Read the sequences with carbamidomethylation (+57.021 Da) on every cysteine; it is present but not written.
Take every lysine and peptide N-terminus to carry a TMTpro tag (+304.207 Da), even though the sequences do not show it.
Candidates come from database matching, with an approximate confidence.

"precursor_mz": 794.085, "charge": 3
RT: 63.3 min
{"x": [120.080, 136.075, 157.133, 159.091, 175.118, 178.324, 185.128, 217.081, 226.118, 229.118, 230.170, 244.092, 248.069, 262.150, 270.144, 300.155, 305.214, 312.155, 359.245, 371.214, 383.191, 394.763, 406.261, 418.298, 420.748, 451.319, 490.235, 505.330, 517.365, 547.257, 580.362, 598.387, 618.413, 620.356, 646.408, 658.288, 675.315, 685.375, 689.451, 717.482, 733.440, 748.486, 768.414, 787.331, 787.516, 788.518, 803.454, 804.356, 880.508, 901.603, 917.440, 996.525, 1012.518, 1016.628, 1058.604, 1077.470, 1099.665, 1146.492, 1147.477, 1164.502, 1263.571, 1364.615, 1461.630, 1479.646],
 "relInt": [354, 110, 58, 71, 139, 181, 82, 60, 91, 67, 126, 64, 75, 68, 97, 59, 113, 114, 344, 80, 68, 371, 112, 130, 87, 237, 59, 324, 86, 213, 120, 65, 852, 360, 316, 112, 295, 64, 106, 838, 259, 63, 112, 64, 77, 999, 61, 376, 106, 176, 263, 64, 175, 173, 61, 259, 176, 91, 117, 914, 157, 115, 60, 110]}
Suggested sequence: TVLVALDTVSCLEQGNNSR
Probability correct: 99%
Modifications: only the fixed ones
Elemental formula: C93[13C]7H171N27[15N]2O35S
Calculated monoisotopic mass: 2379.2389 Da
Matched intensity: 62%
Bonds covered: 17 of 18
Observed mass: 2379.233 Da
Residues whose order the peaks leave open: none
Labelled peaks: 157.133: AL-CO internal, 175.118: y1, 185.128: AL internal, 217.081: DT internal, 229.118: LD internal, 248.069: SC internal, 262.150: y2, 300.155: ALD internal, 305.214: intact tag, 406.261: b1, 490.235: y4, 505.330: b2, 547.257: y5, 618.413: b3, 658.288: y6-NH3, 675.315: y6, 717.482: b4, 787.331: y7-NH3, 788.518: b5, 804.356: y7, 901.603: b6, 917.440: y8, 1016.628: b7, 1077.470: y9, 1099.665: b8-H2O, 1146.492: y10-H2O, 1147.477: y10-NH3, 1164.502: y10, 1263.571: y11, 1364.615: y12, 1461.630: y13-H2O, 1479.646: y13

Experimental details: Species sampled: Homo sapiens. The sample: strain: SK-N-BE(2)C; material: cells; medium: DMEM with 10% fetal bovine serum; mixed conditions: Regorafenib vs DMSO vehicle, DHODH shRNA knockdown vs LacZ control; fraction: fraction 7. The sample was digested using trypsin. Instrument: Orbitrap Fusion Lumos (fragmentation by HCD).